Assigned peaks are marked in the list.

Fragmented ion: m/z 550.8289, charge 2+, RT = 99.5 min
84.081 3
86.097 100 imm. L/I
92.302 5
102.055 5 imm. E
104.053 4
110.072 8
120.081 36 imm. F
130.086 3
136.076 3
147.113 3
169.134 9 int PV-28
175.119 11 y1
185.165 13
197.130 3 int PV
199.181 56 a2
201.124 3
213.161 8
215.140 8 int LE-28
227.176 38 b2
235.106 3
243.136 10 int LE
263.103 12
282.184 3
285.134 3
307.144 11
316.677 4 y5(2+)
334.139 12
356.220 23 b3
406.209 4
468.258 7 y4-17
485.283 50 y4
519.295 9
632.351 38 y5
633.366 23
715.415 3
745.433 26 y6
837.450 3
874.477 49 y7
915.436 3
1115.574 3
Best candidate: LLELFPVNR - confident, 99%
Theoretical neutral mass: 1099.6390 Da; Mass error: +3.9 ppm; Backbone bonds with an ion: 5 of 8; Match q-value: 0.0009; Protein match: eIF5-mimic protein 1 (Bzw2, Q91VK1)

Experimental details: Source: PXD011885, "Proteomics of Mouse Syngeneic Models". Sample: Mus musculus. Lysis in 100 mM sodium carbonate; 20,000 g pellet as membrane fraction solubilised in RIPA; FASP digestion with trypsin/LysC; nano-LC C18 EASY-Spray column on Q Exactive, label-free (LFQ). The sample: strain: EMT6; tumor type: breast cancer; extract: membrane-enriched fraction. Enzymatic digestion was performed using trypsin. Data were collected with HCD fragmentation on Q Exactive.